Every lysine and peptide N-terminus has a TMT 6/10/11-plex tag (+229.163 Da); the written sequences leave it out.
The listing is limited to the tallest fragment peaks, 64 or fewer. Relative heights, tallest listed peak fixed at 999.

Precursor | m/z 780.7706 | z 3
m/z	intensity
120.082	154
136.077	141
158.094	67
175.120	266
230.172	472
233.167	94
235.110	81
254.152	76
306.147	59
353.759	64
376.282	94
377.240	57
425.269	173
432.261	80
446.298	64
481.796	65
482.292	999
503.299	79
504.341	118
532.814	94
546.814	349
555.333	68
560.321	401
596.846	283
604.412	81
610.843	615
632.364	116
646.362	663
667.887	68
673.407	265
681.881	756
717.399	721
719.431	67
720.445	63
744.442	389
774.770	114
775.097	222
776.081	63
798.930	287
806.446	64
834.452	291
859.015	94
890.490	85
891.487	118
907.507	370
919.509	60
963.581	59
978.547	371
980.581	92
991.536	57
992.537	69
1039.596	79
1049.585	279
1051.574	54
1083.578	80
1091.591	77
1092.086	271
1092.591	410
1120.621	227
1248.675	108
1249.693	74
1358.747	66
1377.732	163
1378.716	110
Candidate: FKNDEQAAAYALGASLGR - 99%
Mods: only the fixed ones | Chemical formula: C98[13C]8H168N26[15N]2O31 | Calculated mass: 2339.2639 Da | Bond coverage: 13 of 17 | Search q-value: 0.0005 | Precursor neutral mass: 2339.290 Da
Interpreted peaks: 120.082 F immonium, 136.077 Y immonium, 158.094 y1-NH3, 175.120 y1, 230.172 intact tag, 235.110 internal AY, 306.147 internal AAY, 377.240 b1, 432.261 y4, 482.292 b4++, 503.299 y5, 546.814 b5++, 560.321 y6, 610.843 b6++, 646.362 b7++, 673.407 y7, 681.881 b8++, 717.399 b9++, 744.442 y8, 774.770 precursor-H2O+++, 775.097 precursor-NH3+++, 798.930 b10++, 834.452 b11++, 890.490 y9-NH3, 907.507 y9, 919.509 b13++, 963.581 b4, 978.547 y10, 1049.585 y11, 1120.621 y12, 1248.675 y13, 1377.732 y14

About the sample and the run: Digestion enzyme: trypsin. Peptide fragmentation: HCD.